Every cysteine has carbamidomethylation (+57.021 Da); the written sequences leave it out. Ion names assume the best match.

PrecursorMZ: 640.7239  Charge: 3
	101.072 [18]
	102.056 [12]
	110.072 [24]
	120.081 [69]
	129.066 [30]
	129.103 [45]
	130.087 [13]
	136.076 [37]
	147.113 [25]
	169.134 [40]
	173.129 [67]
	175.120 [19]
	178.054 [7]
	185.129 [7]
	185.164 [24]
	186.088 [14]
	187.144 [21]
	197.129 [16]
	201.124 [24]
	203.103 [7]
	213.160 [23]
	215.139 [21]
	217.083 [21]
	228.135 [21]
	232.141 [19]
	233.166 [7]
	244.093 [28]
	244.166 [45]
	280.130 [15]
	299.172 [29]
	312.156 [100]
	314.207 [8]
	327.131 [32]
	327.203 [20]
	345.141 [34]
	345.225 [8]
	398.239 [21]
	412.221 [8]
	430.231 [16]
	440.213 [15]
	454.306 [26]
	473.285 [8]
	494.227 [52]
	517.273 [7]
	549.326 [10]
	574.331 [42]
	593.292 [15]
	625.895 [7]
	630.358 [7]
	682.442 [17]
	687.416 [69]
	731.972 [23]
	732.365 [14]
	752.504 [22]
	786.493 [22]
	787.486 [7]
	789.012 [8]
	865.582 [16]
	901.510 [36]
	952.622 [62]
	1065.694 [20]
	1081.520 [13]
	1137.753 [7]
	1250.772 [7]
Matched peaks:
- 101.072: a2+
- 129.066: b2+
- 129.103: y1-H2O+
- 130.087: y1-NH3+
- 147.113: y1+
- 244.093: b3+
- 244.166: y2+
- 299.172: LNA internal
- 314.207: TIV internal
- 327.131: b4-H2O+
- 327.203: VLN internal
- 345.141: b4+
- 398.239: VLNA internal
- 440.213: b5-H2O+
- 454.306: y4+
- 625.895: y12++
- 682.442: y13++
- 731.972: y14++
- 752.504: y7+
- 865.582: y8+
- 952.622: y9+
Sequence: AGDTIVLNAISILGKPLPK
Match probability: 0.99
PTMs: none
Precursor error: +2.2 ppm
Matched intensity: 35%
Bonds covered: 12 of 18
Order not fixed by the main ion series: A1-G2, N8-I10, L13-K15, P16-L17

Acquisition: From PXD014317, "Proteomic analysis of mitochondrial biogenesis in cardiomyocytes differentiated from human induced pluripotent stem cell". The study's record names Homo sapiens and Mus musculus. The sample: material: iPSC-derived cardiomyocytes; time: day 39 of differentiation; extract: mitochondria-enriched protein extract. Digested with trypsin. Acquisition was done on Q Exactive.